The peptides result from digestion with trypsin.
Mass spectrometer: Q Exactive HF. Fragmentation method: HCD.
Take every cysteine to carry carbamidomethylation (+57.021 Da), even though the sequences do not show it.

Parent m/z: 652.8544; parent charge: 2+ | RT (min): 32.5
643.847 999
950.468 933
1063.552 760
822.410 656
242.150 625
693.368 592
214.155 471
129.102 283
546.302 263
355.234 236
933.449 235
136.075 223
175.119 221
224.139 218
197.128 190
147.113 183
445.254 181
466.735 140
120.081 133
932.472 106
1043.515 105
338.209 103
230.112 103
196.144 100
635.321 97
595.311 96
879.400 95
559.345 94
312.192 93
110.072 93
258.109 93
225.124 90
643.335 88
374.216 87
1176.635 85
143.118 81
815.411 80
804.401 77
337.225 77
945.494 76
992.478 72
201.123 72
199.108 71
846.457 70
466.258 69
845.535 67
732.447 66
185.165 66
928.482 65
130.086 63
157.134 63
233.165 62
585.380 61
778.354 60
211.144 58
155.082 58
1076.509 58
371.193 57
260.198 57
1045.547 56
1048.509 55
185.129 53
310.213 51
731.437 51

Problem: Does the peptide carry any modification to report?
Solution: No reportable modification.

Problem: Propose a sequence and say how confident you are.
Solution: QLIQEFTAAQR - near certain

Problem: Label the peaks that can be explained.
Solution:
120.081	immonium F
175.119	y1
214.155	a2
224.139	b2-H2O
225.124	b2-NH3
230.112	int(QE-CO)
242.150	b2
258.109	int(QE)
337.225	b3-H2O
338.209	b3-NH3
355.234	b3
371.193	int(IQE)
374.216	y3
445.254	y4
466.735	y8-H2O 2+
546.302	y5
595.311	b5-NH3
643.847	p-H2O 2+
693.368	y6
804.401	y7-H2O
822.410	y7
933.449	y8-NH3
950.468	y8
1045.547	y9-H2O
1063.552	y9
1176.635	y10

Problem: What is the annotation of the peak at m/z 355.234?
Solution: Assignment for m/z 355.234: b3, i.e. the first 3 residues (QLI), charge 1+.

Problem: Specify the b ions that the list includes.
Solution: b2 and b3.